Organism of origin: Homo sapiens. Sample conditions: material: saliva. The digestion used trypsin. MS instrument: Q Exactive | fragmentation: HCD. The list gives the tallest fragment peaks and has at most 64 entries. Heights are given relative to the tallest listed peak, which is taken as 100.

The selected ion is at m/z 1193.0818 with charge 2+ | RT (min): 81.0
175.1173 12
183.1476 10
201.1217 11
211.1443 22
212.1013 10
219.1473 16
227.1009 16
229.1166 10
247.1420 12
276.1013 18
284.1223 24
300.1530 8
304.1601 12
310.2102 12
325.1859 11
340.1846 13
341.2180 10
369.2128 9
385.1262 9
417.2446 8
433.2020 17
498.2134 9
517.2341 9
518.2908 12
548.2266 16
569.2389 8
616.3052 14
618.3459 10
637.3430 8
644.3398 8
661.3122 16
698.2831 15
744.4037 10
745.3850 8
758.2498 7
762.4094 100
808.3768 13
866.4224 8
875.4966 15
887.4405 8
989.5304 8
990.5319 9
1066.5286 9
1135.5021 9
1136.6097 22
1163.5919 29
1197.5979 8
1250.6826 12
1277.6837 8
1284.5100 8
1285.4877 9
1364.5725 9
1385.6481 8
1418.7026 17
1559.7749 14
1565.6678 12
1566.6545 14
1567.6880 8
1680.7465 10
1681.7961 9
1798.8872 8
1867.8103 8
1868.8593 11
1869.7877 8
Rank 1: FVESDADEELLFNIPFTGNVK picked at isotope +1
Assignment confidence: very low, 35%
Other possibilities: FVESDADEELLFN(+0.98)IPFTGNVK - very low, 15%
Fragment matches, assuming the first: 219.1473 = a2, 247.1420 = b2, 325.1859 = int(NIP), 417.2446 = y4, 517.2341 = int(PFTGN), 518.2908 = y5, 616.3052 = int(PFTGNV), 744.4037 = y7-H2O, 745.3850 = y7-NH3, 762.4094 = y7, 875.4966 = y8, 989.5304 = y9, 990.5319 = y9 iso1, 1136.6097 = y10